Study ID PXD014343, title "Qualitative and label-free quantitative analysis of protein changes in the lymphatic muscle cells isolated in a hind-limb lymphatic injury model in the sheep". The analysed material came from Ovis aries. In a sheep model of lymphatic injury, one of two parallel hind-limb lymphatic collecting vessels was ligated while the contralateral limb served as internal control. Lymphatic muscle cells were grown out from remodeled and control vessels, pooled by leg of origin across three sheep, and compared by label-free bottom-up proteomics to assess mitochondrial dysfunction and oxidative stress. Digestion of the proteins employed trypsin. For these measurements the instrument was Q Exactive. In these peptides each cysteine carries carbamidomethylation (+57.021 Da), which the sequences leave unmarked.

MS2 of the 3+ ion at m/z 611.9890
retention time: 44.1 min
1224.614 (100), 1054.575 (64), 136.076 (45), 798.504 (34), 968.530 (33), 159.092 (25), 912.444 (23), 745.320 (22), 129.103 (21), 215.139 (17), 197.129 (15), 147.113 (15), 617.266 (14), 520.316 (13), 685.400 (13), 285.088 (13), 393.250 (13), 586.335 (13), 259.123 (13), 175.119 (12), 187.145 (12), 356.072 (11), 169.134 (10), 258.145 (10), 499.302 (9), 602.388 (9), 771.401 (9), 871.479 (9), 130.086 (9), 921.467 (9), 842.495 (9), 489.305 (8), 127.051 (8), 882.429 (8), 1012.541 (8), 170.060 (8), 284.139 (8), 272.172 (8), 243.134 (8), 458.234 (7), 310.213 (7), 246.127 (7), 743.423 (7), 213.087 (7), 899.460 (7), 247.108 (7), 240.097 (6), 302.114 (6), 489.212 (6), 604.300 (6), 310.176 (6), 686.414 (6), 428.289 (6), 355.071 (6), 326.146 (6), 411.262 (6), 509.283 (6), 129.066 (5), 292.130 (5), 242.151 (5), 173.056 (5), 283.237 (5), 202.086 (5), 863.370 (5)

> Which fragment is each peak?
  147.11 y1 +K
  489.31 y4 +TLQ
  602.39 y5 +I
  798.50 y7 +PV
  326.15 b3 +STH
  489.21 b4 +Y
  617.27 b5 +Q
  745.32 b6 +Q
  129.10 y1-H2O
  130.09 y1-NH3
  258.15 y2-NH3
  771.40 b13-H2O 2+
  310.21 int(PVI)
  411.26 int(PVIT)
  136.08 imm. Y

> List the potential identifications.
- STHYQQYQPVITLQK, probability 0.99
Apparently also in the isolation window: GDQENVHPDVMLVQPR/3 at m/z 611.97, with b2 173.06, y1 175.12, y2 272.17, y4 499.30, y6 743.42, y7 842.50, y9 1054.58